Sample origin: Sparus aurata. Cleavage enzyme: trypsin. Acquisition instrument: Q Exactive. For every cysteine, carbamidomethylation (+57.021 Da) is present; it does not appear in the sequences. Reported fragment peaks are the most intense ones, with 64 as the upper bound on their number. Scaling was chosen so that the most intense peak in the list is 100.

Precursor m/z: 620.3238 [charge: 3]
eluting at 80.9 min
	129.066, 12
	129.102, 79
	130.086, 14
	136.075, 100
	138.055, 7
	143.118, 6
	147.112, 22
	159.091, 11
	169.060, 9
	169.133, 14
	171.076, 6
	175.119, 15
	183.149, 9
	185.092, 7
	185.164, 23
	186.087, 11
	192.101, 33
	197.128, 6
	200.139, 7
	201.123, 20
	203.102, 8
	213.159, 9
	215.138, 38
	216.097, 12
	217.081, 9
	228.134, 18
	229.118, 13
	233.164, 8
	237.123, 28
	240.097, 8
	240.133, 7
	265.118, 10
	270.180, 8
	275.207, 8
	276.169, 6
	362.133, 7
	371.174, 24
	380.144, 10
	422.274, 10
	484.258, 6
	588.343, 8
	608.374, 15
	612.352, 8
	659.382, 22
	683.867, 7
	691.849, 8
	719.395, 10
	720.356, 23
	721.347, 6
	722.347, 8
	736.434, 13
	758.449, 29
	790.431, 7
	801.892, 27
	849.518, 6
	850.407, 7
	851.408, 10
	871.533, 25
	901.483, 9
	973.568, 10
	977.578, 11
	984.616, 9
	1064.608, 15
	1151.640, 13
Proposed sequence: YTDLNTSSGAIQSVFKK, 0.99
PTMs: none
Theoretical neutral mass: 1857.9472 Da
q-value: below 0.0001
Protein match: Mixed lineage kinase domain like pseudokinase (MLKL, A0A671U4R7)
Residues the ladder does not order: Y1-T2, N5-T6, G9-A10, S13-V14
Peak annotations: {"y1": 147.112, "y2": 275.207, "y3": 422.274, "y5": 608.374, "y6": 736.434, "y7": 849.518, "y9": 977.578, "y10": 1064.608, "y11": 1151.640, "y13 2+": 683.867, "b2": 265.118, "b3": 380.144, "y1-H2O": 129.102, "y1-NH3": 130.086, "b3-H2O": 362.133, "a2": 237.123, "int SGA": 216.097, "imm Y": 136.075}